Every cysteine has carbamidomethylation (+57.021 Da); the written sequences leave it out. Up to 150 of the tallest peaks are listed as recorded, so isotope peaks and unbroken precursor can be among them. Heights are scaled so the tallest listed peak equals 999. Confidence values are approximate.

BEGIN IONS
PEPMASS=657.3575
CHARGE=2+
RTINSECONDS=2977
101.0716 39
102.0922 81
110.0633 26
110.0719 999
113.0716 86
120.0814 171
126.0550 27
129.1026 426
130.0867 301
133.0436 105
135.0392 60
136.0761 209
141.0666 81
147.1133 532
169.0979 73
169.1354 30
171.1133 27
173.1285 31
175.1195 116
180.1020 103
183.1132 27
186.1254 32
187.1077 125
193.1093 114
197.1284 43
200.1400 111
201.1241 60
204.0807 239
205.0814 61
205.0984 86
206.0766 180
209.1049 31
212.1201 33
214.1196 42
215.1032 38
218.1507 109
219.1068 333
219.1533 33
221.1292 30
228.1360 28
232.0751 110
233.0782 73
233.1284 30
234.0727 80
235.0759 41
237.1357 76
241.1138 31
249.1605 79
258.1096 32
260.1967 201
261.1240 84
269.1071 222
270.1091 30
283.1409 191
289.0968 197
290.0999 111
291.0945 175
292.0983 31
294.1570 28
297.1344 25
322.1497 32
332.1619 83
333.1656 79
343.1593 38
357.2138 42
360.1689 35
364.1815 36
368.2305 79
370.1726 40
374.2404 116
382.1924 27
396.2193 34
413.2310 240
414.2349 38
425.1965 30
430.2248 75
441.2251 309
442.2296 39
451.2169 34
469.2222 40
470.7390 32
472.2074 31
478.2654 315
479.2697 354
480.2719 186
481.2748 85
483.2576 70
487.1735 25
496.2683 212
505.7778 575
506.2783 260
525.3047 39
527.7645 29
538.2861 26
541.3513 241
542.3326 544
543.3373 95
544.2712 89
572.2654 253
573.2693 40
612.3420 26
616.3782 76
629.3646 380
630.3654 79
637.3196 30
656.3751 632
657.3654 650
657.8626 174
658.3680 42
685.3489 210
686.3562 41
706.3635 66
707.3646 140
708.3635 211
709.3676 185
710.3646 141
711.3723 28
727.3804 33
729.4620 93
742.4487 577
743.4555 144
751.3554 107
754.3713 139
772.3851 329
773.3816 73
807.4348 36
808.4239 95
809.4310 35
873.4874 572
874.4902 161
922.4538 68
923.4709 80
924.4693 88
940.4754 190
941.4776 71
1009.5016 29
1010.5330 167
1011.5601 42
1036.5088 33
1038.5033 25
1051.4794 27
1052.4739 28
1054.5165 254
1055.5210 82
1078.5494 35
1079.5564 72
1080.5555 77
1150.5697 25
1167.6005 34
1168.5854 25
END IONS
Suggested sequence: FGVHMLSPANIK
Confidence in the match: 0.99
PTMs: none | Error: +3.2 ppm | Matched intensity: 53% | Bonds covered: 9 of 11 | Observed mass: 1312.700 Da | Order taken from the database: F1-G2, P8-A9
Fragment ions:
| m/z | ion |
|---|---|
| 147.1133 | y1 |
| 260.1967 | y2 |
| 374.2404 | y3 |
| 542.3326 | y5 |
| 629.3646 | y6 |
| 742.4487 | y7 |
| 873.4874 | y8 |
| 505.7778 | y9(2+) |
| 205.0984 | b2 |
| 441.2251 | b4 |
| 572.2654 | b5 |
| 685.3489 | b6 |
| 772.3851 | b7 |
| 940.4754 | b9 |
| 470.7390 | b9(2+) |
| 1054.5165 | b10 |
| 527.7645 | b10(2+) |
| 1167.6005 | b11 |
| 129.1026 | y1-H2O |
| 130.0867 | y1-NH3 |
| 357.2138 | y3-NH3 |
| 525.3047 | y5-NH3 |
| 612.3420 | y6-NH3 |
| 754.3713 | b7-H2O |
| 922.4538 | b9-H2O |
| 1036.5088 | b10-H2O |
| 1150.5697 | b11-NH3 |
| 413.2310 | a4 |
| 544.2712 | a5 |
| 169.0979 | PA internal |
| 173.1285 | LS-CO internal |
| 183.1132 | LS-H2O internal |
| 200.1400 | NI-CO internal |
| 201.1241 | LS internal |
| 228.1360 | NI internal |
| 237.1357 | VH internal |
| 241.1138 | HM-CO internal |
| 269.1071 | HM internal |
| 283.1409 | PAN internal |
| 294.1570 | GVH internal |
| 332.1619 | MLS internal |
| 370.1726 | SPAN internal |
| 382.1924 | HML internal |
| 425.1965 | GVHM internal |
| 469.2222 | HMLS internal |
| 110.0719 | imm H |
| 120.0814 | imm F |
| 270.1091 | HM internal M+1 |
| 414.2349 | a4 M+1 |
| 442.2296 | b4 M+1 |
| 506.2783 | y9(2+) M+1 |
| 543.3373 | y5 M+1 |
| 573.2693 | b5 M+1 |
| 630.3654 | y6 M+1 |
| 686.3562 | b6 M+1 |
| 743.4555 | y7 M+1 |
| 773.3816 | b7 M+1 |
| 874.4902 | y8 M+1 |
| 941.4776 | b9 M+1 |
| 1055.5210 | b10 M+1 |

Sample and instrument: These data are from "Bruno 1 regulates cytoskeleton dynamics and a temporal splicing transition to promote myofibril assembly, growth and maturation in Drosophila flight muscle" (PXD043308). Taxon: Drosophila melanogaster. The sample: material: flight muscle. Proteins were cut into peptides with trypsin. Data were collected with HCD fragmentation on Q Exactive HF.